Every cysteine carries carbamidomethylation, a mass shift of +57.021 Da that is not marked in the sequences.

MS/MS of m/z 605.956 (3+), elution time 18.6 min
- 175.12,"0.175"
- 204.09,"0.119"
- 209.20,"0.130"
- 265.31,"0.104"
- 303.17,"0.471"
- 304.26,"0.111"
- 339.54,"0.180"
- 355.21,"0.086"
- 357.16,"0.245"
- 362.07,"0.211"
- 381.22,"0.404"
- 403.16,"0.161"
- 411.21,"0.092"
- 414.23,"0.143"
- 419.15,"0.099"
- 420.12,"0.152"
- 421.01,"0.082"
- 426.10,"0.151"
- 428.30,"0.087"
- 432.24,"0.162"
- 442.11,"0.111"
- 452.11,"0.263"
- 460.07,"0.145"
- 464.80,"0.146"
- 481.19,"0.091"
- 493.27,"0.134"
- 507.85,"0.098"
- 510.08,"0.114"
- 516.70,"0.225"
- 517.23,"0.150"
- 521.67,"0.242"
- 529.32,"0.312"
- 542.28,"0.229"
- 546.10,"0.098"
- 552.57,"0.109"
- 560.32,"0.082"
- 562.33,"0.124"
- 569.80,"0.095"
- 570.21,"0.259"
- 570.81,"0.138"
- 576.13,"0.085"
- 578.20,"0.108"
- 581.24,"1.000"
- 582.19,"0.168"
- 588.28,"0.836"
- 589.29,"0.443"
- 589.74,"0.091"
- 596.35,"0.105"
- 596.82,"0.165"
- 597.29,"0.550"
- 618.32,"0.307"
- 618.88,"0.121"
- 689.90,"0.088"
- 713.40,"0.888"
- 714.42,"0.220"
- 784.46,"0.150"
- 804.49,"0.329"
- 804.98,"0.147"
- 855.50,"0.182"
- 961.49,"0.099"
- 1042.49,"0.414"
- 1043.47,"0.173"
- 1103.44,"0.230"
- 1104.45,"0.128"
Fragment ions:
175.12 → y1 +R
303.17 → y2 +K
432.24 → y3 +E
529.32 → y4 +P
265.31 → y4²⁺
713.40 → y6 +P[+15.9949]A
357.16 → y6²⁺
784.46 → y7 +A
855.50 → y8 +A
428.30 → y8²⁺
569.80 → y11²⁺ +PAD
618.32 → y12²⁺ +P
804.49 → y16²⁺
209.20 → b2 +HA
581.24 → b6
961.49 → b10
481.19 → b10²⁺
516.70 → b11²⁺ +A
1103.44 → b12 +A
552.57 → b12²⁺
414.23 → y3-H2O
507.85 → b11-H2O²⁺
411.21 → a4
582.19 → b6+i
714.42 → y6+i
1104.45 → b12+i
Candidate sequences:
  HADDAAPPADAAP[+15.9949]APEKR [70%]
Neutral mass: 1814.846 Da

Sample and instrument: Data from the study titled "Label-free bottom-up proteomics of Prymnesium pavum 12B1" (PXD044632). Organism of origin: Prymnesium parvum. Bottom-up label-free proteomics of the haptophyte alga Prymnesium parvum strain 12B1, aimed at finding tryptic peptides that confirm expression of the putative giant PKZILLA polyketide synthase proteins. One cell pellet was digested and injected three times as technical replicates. Proteolytic enzyme: trypsin. The mass spectrometer used was Orbitrap Fusion, with CID as the fragmentation method. MS2 resolution: low (0.5 m/z tolerance).